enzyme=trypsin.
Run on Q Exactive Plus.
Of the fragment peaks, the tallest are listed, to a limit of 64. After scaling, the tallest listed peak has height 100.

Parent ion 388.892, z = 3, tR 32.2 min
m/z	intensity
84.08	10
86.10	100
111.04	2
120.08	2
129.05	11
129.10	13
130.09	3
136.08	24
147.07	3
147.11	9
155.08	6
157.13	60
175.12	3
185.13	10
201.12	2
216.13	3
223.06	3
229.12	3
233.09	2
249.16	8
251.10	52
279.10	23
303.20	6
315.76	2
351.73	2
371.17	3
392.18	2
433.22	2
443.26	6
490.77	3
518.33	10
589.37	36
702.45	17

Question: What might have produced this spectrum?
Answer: ALDYIASKGVK
Assignment confidence: 99%
Close rivals: none

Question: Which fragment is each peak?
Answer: 86.10 -> L/I immonium, 157.13 -> a2+, 251.10 -> internal-DY-CO, 589.37 -> y6+, 136.08 -> Y immonium, 279.10 -> internal-DY, 702.45 -> y7+, 129.10 -> y1-H2O+, 84.08 -> K-NH3 immonium, 185.13 -> b2+, 518.33 -> y5+, 147.11 -> y1+, 303.20 -> y3+, 229.12 -> internal-LD, 490.77 -> y9++, 130.09 -> y1-NH3+, 216.13 -> internal-SK, 392.18 -> internal-LDY, 201.12 -> internal-LD-CO, 351.73 -> y7++

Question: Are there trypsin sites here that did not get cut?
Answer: Cleavage did not occur after K8; the total is 1.

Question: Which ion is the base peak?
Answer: m/z 86.10: L/I immonium, the immonium ion of leucine or isoleucine.

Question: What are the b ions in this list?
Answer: b2.